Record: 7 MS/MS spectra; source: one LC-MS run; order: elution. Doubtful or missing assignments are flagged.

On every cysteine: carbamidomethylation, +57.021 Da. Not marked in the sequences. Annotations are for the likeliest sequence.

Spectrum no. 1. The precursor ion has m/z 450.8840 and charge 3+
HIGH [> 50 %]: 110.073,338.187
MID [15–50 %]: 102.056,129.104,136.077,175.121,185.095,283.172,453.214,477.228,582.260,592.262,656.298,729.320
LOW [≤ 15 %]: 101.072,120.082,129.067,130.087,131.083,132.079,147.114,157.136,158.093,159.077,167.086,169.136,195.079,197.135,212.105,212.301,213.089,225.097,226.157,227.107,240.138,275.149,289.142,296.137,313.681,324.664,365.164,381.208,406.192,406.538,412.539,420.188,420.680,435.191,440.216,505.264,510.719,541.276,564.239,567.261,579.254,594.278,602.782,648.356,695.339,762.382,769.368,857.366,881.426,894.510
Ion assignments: 175.121 y1+ | 338.187 y2+ | 453.214 y3+ | 227.107 y3++ | 582.260 y4+ | 695.339 y5+ | 881.426 y7+ | 505.264 y8++ | 412.539 y10+++ | 213.089 b2+ | 656.298 b6+ | 769.368 b7+ | 158.093 y1-NH3+ | 435.191 y3-H2O+ | 564.239 y4-H2O+ | 195.079 b2-H2O+ | 185.095 a2+ | 102.056 E immonium | 136.077 Y immonium
Shortlist:
1. DPEKGEIEDYR: firm
Formula: C57H87N15O23
Theoretical neutral mass: 1349.6099 Da
Error: +15.0 ppm
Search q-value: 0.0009
Observed mass: 1349.630 Da

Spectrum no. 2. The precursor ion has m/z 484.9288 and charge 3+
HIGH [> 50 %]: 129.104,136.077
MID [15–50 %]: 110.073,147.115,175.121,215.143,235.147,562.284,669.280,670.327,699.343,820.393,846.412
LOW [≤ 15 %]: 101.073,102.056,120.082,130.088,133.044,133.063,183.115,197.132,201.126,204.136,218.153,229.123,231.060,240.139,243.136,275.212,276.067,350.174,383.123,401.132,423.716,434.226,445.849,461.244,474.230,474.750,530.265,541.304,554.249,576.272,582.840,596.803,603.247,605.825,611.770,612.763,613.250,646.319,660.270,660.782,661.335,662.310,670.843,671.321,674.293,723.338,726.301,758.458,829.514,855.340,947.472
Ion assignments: 147.115 y1+ | 275.212 y2+ | 758.458 y6+ | 829.514 y7+ | 541.304 y9++ | 605.825 y10++ | 243.136 b2+ | 855.340 b7+ | 129.104 y1-H2O+ | 130.088 y1-NH3+ | 661.335 y11-H2O++ | 215.143 a2+ | 102.056 E immonium | 110.073 H immonium | 133.044 C(cam) immonium
Shortlist:
1. LEEDHACIPIKK: firm
Formula: C63H105N17O20S
Theoretical neutral mass: 1451.7443 Da
Error: +14.0 ppm
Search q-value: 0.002
Observed mass: 1451.765 Da

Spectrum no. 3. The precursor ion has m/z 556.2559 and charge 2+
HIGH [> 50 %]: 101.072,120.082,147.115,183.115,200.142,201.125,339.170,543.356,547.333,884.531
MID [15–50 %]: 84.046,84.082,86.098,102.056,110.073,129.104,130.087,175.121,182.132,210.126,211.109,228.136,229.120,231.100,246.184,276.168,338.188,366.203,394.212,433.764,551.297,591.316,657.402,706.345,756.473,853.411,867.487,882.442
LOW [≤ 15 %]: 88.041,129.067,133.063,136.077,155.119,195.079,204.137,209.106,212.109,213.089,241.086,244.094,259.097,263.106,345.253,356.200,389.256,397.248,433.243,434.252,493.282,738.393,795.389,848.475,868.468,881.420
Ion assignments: 175.121 y1+ | 389.256 y3+ | 591.316 y5+ | 706.345 y6+ | 853.411 y7+ | 259.097 b2+ | 241.086 b2-H2O+ | 102.056 a1+ | 231.100 a2+ | 84.046 E-H2O immonium | 86.098 L/I immonium | 88.041 D immonium | 120.082 F immonium
Shortlist:
1. EEFDSDTLR: good
Formula: C46H70N12O20
Theoretical neutral mass: 1110.4829 Da
Error: +12.9 ppm
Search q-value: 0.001
Observed mass: 1110.497 Da

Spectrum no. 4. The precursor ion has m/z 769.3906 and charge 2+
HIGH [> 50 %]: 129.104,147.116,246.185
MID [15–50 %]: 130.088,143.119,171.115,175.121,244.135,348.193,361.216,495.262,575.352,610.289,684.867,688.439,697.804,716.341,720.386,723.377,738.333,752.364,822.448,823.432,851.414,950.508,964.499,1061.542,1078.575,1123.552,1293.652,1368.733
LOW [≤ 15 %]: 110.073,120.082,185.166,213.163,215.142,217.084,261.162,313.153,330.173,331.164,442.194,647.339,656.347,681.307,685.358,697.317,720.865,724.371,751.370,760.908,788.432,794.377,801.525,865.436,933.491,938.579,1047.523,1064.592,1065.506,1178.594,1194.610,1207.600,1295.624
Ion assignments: 738.333 y6+ | 851.414 y7+ | 330.173 b3+
Shortlist:
1. KNSLEDLTAEDFR: fair
Observed mass: 1536.767 Da

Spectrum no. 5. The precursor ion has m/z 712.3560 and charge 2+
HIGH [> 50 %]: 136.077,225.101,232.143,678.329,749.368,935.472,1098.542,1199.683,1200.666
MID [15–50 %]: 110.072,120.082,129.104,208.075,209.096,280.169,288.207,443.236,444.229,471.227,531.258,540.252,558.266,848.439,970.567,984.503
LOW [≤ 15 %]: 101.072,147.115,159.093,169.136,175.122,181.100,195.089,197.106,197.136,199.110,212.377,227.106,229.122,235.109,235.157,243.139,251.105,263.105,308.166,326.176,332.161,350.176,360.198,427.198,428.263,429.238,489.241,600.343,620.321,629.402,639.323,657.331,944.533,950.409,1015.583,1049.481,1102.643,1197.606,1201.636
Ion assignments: 175.122 y1+ | 232.143 y2+ | 444.229 y4+ | 531.258 y5+ | 678.329 y6+ | 749.368 y7+ | 848.439 y8+ | 935.472 y9+ | 1098.542 y10+ | 1197.606 y11+ | 227.106 b2+ | 326.176 b3+ | 489.241 b4+ | 427.198 y4-NH3+ | 639.323 y12-NH3++ | 209.096 b2-H2O+ | 308.166 b3-H2O+ | 471.227 b4-H2O+ | 558.266 b5-H2O+ | 657.331 b6-H2O+ | 199.110 a2+ | 235.109 int(FS) | 251.105 int(YS) | 350.176 int(VYS) | 360.198 int(PVY) | 120.082 F immonium | 136.077 Y immonium
Shortlist:
1. EPVYSVAFSPDGR: firm
Formula: C64H94N16O21
Theoretical neutral mass: 1422.6779 Da
Error: +13.7 ppm
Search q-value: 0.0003
Observed mass: 1422.697 Da

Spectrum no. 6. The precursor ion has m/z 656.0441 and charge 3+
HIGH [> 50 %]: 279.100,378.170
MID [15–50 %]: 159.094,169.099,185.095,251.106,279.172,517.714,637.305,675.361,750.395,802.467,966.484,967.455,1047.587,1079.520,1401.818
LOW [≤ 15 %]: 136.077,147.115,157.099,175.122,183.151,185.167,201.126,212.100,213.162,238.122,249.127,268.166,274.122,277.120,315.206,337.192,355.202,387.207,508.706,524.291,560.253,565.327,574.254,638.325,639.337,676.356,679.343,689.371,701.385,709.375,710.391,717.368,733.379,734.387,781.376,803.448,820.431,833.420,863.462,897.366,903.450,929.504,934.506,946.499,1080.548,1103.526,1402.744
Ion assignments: 147.115 y1+ | 315.206 y3+ | 709.375 y6+ | 355.202 y6++ | 1047.587 y9+ | 524.291 y9++ | 701.385 y13++ | 185.095 b2+ | 565.327 b6+ | 201.126 y2-NH3+ | 157.099 a2+ | 159.094 W immonium
Shortlist:
1. SPIPAVPASVPLQAWHPAK: tentative
Observed mass: 1965.110 Da

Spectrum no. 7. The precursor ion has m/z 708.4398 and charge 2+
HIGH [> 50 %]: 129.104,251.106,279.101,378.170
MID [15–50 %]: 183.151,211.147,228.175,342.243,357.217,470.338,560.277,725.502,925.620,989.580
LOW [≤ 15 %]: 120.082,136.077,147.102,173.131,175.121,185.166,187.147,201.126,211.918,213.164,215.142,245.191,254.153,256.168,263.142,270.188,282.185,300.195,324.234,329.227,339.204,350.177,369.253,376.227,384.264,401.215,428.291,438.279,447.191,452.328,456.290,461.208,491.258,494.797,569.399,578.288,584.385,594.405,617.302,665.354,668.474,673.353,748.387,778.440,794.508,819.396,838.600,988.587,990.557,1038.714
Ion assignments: 245.191 y2+ | 342.243 y3+ | 470.338 y4+ | 668.474 y6+ | 725.502 y7+ | 925.620 y9+ | 1038.714 y10+ | 279.101 b2+ | 378.170 b3+ | 491.258 b4+ | 578.288 b5+ | 748.387 b7+ | 324.234 y3-H2O+ | 452.328 y4-H2O+ | 560.277 b5-H2O+ | 251.106 a2+ | 350.177 a3+ | 173.131 int(IS-CO) | 183.151 int(PL-CO) | 185.166 int(VI-CO) | 201.126 int(IS) | 211.147 int(PL) | 213.164 int(VI) | 228.175 int(VK) | 256.168 int(GVV) | 263.142 int(YV) | 282.185 int(VIS-H2O) | 300.195 int(VIS) | 357.217 int(SLGV) | 369.253 int(LGVV) | 376.227 int(YVI) | 384.264 int(GVVK) | 136.077 Y immonium
Shortlist:
1. DYVISLGVVKPLL: firm
Formula: C68H114N14O18
Theoretical neutral mass: 1414.8436 Da
Error: +15.2 ppm
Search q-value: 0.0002
Observed mass: 1414.865 Da

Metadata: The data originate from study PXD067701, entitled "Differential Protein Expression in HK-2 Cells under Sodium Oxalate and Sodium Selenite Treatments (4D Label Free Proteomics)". Sample from Homo sapiens. Sample details: strain: HK-2; material: cells; treatment: sodium oxalate. Protein cleavage by trypsin. Fragment spectra were generated by HCD and measured on Q Exactive.